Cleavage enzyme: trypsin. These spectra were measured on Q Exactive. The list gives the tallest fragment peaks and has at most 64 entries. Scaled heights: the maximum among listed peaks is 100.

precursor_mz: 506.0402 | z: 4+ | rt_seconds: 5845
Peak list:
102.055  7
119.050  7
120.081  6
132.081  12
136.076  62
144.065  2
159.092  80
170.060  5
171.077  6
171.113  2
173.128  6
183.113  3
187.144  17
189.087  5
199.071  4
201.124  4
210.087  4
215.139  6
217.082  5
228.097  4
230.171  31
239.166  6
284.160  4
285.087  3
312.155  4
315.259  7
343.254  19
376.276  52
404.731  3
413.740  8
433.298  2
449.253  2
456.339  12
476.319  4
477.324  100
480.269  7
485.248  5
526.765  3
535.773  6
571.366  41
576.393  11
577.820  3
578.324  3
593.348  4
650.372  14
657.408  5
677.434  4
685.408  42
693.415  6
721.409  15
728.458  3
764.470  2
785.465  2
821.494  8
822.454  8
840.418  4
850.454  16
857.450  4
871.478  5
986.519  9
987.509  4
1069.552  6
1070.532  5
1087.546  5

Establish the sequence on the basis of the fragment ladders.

Precursor neutral mass is 2020.132 Da (m/z 506.0402, charge state 4+).

y-ion series, C-terminus onward, starting at 19.018 (water plus a proton):
y1 376.276: +357.258 = K(+229.16)
y2 477.324: +101.048 = T
y3 576.393: +99.069 = V
y4 677.434: +101.041 = T
y5 764.470: +87.036 = S
y6 821.494: +57.024 = G
Intact peptide (MH+) less the final y ion: 1199.64 = an unassigned stretch

b ladder from the N-terminus, baseline proton = 1.007:
b1 343.254: +342.247 = L/I with the terminal +229.16
b2 456.339: +113.085 = L/I
b3 571.366: +115.027 = D
b4 685.408: +114.042 = N
b5 871.478: +186.070 = W
b6 986.519: +115.041 = D

The complement of y 821.494 lies 214.13 from b 986.519: a gap that fits L/I + T (order open)

These singly charged ions give only part of the sequence: (+229.16)-LLDNWD{214.13}GSTVTK(+229.16). Read L as L or I.

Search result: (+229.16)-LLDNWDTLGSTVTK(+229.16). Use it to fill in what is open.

TL accounts for the 214.13 gap (calc. 214.132).
Calculated mass 2020.125 Da; observed 2020.132 Da.

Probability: 0.99
Peak identities:
y2: 477.32
W immonium: 159.09
y1: 376.28
b4: 685.41
b3: 571.37
tag ion: 230.17
b1: 343.25
internal TL-CO: 187.14
b2: 456.34
y3: 576.39
b6: 986.52
y6: 821.49
a1: 315.26
b7-H2O: 1069.55
internal TL: 215.14
y2^2: 239.17
internal ST-H2O: 171.08
internal TV-CO: 173.13
internal DT: 217.08
b5: 871.48
b7-NH3: 1070.53
internal ST: 189.09
internal TV: 201.12
internal DT-H2O: 199.07
y4: 677.43
internal TV-H2O: 183.11
y5: 764.47
internal LG: 171.11